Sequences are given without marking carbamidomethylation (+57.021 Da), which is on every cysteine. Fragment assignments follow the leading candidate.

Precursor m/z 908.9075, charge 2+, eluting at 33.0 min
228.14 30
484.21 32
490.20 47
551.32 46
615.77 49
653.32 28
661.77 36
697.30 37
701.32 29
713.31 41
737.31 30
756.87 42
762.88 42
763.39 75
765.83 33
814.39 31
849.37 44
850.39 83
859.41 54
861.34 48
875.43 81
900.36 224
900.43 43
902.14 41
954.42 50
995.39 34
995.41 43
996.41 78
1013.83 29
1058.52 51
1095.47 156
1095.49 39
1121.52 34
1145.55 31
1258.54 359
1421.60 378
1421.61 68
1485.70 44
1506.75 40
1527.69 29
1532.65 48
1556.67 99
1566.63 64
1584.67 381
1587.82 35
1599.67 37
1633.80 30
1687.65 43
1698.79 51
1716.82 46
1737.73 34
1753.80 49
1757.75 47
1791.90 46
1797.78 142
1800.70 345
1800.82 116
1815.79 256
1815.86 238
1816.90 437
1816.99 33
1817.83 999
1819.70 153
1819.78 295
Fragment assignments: 490.20 (b8-NH3++), 849.37 (b13++), 996.41 (b8), 1095.47 (b9), 1258.54 (b10), 1421.60 (b11), 1556.67 (a12), 1584.67 (b12)
Top hit: M[Oxidation]YGEKQENVYYYIT
Match probability: 50%
Competing matches: none close
Precursor neutral mass: 1815.800 Da

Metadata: The study's record names Saccharomyces cerevisiae and Escherichia coli str. K-12 substr. W3110. Conditions of this sample: extract: newly synthesised protein eluate (amino acid-blocked streptavidin beads). Cleaved with trypsin. The mass spectrometer used for acquisition was Bruker Daltonics timsTOF series.